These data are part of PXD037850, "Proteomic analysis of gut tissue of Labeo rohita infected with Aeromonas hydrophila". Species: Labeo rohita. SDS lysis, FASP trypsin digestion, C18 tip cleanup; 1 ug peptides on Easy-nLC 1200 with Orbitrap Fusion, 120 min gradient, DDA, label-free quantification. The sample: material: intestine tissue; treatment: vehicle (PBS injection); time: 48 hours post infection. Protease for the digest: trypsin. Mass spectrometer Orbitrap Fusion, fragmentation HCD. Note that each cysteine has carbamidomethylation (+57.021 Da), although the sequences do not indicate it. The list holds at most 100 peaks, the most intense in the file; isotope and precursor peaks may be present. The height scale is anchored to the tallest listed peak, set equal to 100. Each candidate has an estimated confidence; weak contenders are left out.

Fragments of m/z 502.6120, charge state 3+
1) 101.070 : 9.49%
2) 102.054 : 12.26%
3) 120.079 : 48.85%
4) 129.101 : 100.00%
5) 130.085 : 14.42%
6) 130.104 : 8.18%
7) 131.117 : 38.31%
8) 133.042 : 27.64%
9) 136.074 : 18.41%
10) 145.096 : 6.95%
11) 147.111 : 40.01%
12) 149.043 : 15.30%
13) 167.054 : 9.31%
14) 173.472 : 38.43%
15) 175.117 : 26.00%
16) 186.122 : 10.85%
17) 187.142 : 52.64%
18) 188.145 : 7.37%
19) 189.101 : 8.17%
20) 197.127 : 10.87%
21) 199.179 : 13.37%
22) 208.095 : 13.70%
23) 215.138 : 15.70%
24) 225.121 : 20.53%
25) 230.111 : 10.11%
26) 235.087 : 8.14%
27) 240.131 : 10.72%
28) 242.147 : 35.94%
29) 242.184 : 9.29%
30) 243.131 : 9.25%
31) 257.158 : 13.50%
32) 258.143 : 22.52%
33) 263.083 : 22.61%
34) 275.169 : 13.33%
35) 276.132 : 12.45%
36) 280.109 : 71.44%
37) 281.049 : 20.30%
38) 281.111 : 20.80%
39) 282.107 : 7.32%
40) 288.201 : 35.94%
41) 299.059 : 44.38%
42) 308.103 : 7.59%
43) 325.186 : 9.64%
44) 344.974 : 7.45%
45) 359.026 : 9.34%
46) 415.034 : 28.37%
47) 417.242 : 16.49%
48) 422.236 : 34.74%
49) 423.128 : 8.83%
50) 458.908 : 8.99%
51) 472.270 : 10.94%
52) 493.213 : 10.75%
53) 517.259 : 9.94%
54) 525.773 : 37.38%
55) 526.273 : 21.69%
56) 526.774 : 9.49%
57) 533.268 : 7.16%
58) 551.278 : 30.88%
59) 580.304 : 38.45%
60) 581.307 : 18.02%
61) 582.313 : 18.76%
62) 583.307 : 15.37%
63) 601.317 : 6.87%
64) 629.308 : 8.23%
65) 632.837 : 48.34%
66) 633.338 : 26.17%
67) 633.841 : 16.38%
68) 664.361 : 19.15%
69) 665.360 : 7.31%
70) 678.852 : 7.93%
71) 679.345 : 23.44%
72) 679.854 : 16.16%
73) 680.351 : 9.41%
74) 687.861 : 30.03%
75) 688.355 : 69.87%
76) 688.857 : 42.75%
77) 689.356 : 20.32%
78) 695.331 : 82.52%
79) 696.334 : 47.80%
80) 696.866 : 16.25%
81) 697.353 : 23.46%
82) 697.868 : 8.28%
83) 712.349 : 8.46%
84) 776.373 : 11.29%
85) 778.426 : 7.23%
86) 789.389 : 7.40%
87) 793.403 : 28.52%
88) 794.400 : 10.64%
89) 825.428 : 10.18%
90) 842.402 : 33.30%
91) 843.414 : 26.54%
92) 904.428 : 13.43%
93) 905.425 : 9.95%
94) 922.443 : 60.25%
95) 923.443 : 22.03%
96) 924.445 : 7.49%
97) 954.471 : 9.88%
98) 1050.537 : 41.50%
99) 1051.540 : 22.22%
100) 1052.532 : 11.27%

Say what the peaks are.
m/z 147.11: y1 +K
m/z 275.17: y2 +Q
m/z 422.24: y3 +F
m/z 551.28: y4 +E
m/z 664.36: y5 +L
m/z 793.40: y6 +E
m/z 922.44: y7 +E
m/z 1050.54: y8 +K
m/z 525.77: y8^2
m/z 582.31: y9^2 +L
m/z 632.84: y10^2 +T
m/z 696.87: y11^2 +Q
m/z 242.15: b2 +IQ
m/z 129.10: y1-18
m/z 130.09: y1-17
m/z 257.16: y2-18
m/z 258.14: y2-17
m/z 533.27: y4-18
m/z 776.37: y6-17
m/z 904.43: y7-18
m/z 517.26: y8-17^2
m/z 687.86: y11-18^2
m/z 688.36: y11-17^2
m/z 225.12: b2-17
m/z 325.19: b3-18
m/z 825.43: b7-17
m/z 472.27: int. TLKE
m/z 101.07: immonium Q
m/z 102.05: immonium E
m/z 120.08: immonium F
m/z 130.10: y1-18 isotope
m/z 526.27: y8^2 isotope
m/z 526.77: y8^2 2nd isotope
m/z 633.34: y10^2 isotope
m/z 633.84: y10^2 2nd isotope
m/z 665.36: y5 isotope
m/z 688.86: y11-17^2 isotope
m/z 689.36: y11-17^2 2nd isotope
m/z 794.40: y6 isotope
m/z 905.43: y7-18 isotope
m/z 923.44: y7 isotope
m/z 924.45: y7 2nd isotope
m/z 1051.54: y8 isotope

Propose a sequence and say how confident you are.
IQTLKEELEFQK
P(correct): 0.99
Other possibilities: none

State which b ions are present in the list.
b2.

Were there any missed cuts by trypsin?
1 skipped, after K5.

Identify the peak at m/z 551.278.
The ion y4 accounts for m/z 551.278: the last 4 residues (EFQK), charge 1+.